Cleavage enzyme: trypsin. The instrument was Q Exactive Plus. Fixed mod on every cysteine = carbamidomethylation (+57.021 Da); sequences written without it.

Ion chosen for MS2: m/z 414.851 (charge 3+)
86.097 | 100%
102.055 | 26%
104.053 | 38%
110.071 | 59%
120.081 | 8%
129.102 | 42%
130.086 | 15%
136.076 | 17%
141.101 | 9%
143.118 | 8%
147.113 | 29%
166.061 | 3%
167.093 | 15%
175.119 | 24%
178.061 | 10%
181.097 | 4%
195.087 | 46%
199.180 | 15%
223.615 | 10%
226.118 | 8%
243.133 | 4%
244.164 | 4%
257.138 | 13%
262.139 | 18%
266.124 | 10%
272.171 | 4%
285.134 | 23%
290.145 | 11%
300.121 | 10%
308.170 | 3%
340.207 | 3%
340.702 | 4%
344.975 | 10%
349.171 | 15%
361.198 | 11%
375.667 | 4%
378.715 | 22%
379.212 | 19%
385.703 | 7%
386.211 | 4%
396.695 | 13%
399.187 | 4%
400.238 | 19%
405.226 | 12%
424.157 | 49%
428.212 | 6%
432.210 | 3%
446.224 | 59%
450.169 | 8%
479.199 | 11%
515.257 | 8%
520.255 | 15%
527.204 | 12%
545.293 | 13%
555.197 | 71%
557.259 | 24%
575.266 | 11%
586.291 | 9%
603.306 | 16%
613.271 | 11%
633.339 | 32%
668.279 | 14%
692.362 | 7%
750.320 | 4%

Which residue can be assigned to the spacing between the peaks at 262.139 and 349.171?
The gap comes to 87.032. The residue that fits is serine (S), residue mass 87.032.

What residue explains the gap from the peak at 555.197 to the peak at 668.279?
The spacing of 113.082 matches leucine or isoleucine (L/I), whose residue mass is 113.084.

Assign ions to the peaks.
147.113 -> y1 +K; 262.139 -> y2 +D; 349.171 -> y3 +S; 446.224 -> y4 +P; 223.615 -> y4 2+; 575.266 -> y5 +E; 195.087 -> b2 +HG; 424.157 -> b4 +DN; 555.197 -> b5 +M; 668.279 -> b6 +L; 129.102 -> y1-H2O; 130.086 -> y1-NH3; 428.212 -> y4-H2O; 557.259 -> y5-H2O; 167.093 -> a2; 527.204 -> a5; 243.133 -> internal LE; 300.121 -> internal PSD; 86.097 -> immonium L/I; 102.055 -> immonium E; 104.053 -> immonium M; 110.071 -> immonium H

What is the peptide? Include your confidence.
HGDNMLEPSDK, probability 99%

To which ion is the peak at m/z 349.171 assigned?
For m/z 349.171, the assignment is y3: the last 3 residues (SDK), charge 1+.